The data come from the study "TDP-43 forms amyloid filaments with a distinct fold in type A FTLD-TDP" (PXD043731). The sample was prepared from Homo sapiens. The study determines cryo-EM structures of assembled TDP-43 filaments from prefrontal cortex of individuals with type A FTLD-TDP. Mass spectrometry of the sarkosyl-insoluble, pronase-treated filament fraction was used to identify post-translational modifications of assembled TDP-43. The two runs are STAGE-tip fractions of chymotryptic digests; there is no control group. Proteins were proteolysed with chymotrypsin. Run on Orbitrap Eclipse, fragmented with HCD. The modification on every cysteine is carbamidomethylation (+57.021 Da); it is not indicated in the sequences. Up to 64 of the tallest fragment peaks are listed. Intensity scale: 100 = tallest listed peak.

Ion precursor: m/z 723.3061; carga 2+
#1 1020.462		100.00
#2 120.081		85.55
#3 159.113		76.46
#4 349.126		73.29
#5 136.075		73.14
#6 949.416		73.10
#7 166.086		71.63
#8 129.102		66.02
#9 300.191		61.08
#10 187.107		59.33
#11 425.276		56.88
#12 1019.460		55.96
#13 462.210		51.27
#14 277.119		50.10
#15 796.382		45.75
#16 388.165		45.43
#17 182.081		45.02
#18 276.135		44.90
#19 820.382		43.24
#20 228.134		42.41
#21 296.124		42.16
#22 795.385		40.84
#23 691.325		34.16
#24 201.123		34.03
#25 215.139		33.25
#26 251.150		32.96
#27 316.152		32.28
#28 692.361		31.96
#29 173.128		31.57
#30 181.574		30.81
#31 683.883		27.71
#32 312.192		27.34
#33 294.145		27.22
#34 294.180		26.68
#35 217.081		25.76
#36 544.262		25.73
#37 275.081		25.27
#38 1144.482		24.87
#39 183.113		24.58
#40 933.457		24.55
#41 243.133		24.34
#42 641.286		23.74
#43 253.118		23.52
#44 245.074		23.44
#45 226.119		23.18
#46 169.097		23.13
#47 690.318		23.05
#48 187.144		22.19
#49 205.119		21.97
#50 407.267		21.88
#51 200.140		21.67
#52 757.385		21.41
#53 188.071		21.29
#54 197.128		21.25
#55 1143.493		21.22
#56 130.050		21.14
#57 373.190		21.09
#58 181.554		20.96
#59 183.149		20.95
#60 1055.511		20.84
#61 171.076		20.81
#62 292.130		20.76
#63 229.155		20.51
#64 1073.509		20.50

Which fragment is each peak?
y1 +Y (182.081), y2 +N (296.124), b2 +HL (251.150), b5 +EYF (690.318), imm. F (120.081), imm. Y (136.075)

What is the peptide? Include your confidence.
HLEYFEEAMNY (near certain)

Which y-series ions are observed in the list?
y1 and y2.

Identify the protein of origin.
Acyl-coenzyme A thioesterase 2, mitochondrial (ACOT2, P49753), residues 266 to 276.